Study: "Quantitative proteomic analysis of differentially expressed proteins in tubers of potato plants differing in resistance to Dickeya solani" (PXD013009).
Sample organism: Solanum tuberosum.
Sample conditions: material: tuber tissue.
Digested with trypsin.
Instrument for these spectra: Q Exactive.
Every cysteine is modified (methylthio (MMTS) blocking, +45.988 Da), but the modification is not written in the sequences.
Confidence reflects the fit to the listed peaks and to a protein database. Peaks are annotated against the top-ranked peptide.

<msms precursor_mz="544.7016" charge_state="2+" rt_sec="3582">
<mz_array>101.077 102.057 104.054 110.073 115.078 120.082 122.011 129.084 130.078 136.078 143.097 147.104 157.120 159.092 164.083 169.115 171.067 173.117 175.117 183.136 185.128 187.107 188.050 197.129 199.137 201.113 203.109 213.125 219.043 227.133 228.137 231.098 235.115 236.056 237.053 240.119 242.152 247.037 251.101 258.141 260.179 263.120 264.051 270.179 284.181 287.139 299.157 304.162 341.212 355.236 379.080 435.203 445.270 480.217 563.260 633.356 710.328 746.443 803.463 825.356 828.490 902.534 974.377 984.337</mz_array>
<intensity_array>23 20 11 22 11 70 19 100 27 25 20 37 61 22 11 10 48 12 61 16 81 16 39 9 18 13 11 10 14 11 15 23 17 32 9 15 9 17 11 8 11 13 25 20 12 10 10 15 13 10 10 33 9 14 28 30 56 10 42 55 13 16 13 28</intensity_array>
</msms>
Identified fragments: 175.117 y1+; 304.162 y2+; 435.203 y3+; 563.260 y4+; 710.328 y5+; 825.356 y6+; 264.051 b2+; 379.080 b3+; 287.139 y2-NH3+; 236.056 a2+; 104.054 M immonium; 120.082 F immonium
Best candidate: NCDFQMER 99%
PTMs: only the fixed ones
Elemental formula: C42H65N13O15S3
Monoisotopic mass: 1087.3885 Da
Mass error: +0.1 ppm
Bonds covered: 6 of 7
Observed mass: 1087.389 Da